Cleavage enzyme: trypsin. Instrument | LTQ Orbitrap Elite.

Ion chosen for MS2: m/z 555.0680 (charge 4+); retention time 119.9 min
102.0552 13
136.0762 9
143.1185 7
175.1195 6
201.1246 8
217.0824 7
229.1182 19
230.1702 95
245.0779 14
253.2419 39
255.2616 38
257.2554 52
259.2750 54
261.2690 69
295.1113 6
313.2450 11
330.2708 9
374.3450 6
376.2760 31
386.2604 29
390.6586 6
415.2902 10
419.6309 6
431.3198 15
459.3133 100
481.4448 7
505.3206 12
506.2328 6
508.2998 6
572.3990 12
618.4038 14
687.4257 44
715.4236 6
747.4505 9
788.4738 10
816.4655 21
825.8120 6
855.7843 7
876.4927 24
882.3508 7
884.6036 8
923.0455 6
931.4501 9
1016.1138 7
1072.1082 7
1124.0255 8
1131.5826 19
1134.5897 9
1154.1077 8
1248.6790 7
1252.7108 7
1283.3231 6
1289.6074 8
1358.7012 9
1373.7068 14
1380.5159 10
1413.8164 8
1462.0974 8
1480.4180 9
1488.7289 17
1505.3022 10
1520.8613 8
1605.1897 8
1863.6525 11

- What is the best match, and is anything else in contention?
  {"TK[TMT6plex]LDELANAREELEK[TMT6plex]": "99%"}

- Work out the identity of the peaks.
  imm(E)	102.0552
intact tag	230.1702
y1	376.2760
a2	431.3198
b2	459.3133
y2	505.3206
b3	572.3990
y3	618.4038
b4	687.4257
int K[TMT6plex]LDE	715.4236
y4	747.4505
a5	788.4738
b5	816.4655
y5	876.4927

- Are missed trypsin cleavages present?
  2 found, after K2 and R10.

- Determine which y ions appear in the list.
  y1, y2, y3, y4 and y5.

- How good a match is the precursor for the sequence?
  Calculation gives m/z 555.0677, hence an error of +0.5 ppm.

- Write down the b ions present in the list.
  b2, b3, b4 and b5.